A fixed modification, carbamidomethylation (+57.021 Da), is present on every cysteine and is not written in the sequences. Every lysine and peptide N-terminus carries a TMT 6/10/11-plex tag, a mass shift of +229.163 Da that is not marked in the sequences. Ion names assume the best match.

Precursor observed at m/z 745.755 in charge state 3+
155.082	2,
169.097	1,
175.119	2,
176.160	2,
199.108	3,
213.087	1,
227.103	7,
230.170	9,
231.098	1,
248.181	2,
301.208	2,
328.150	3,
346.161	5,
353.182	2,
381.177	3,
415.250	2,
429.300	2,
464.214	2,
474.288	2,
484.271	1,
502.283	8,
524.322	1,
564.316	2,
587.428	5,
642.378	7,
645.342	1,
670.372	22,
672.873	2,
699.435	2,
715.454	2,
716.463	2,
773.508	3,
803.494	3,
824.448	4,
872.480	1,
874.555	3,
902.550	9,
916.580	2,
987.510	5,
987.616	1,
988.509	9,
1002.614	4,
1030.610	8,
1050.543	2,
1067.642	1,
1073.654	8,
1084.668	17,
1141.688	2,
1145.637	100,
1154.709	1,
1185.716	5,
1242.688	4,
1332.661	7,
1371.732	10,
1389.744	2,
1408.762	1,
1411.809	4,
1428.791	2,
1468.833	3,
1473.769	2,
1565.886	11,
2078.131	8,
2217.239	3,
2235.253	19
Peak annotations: 175.12 = y1 +R | 716.46 = y4 +PSK | 803.49 = y5 +S | 916.58 = y6 +I | 987.62 = y7 +A | 1084.67 = y8 +P | 1185.72 = y9 +T | 1411.81 = y11 +PE | 1468.83 = y12 +G | 1565.89 = y13 +P | 301.21 = b1 +A | 415.25 = b3 +GG | 502.28 = b4 +S | 670.37 = b6 +PA | 824.45 = b8 +PG | 1050.54 = b10 +PE | 699.44 = y4-NH3 | 1067.64 = y8-NH3 | 484.27 = b4-H2O | 474.29 = a4 | 642.38 = a6 | 2235.25 = p | 328.15 = internal-PET | 353.18 = internal-SPAP | 381.18 = internal-PGPE | 230.17 = intact tag
Proposed peptide: AGGSPAPGPETPAISPSKR 99%
Formula: C92[13C]8H165N25[15N]2O30
Intensity explained: 38%
From protein: Deoxyuridine 5'-triphosphate nucleotidohydrolase, mitochondrial (DUT, P33316)
Protein positions: 85-103
Species: Homo sapiens
Measured neutral mass: 2234.243 Da
Order not fixed by the main ion series: P5-A6, P9-E10, P16-K18

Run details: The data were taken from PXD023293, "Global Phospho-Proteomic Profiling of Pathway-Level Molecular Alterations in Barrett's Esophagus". The origin of the sample is Homo sapiens. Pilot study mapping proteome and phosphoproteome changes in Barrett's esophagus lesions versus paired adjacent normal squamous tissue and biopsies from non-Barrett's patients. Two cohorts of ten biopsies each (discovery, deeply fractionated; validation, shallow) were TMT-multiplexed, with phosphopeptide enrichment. Sample details: material: esophageal biopsy; multiplexed: Barrett's esophagus, paired adjacent normal and non-Barrett's control biopsies. The protease here was trypsin. The mass spectrometer used for acquisition was Q Exactive HF-X. Fragment peaks have been charge-reduced to 1+ wherever their charge could be determined.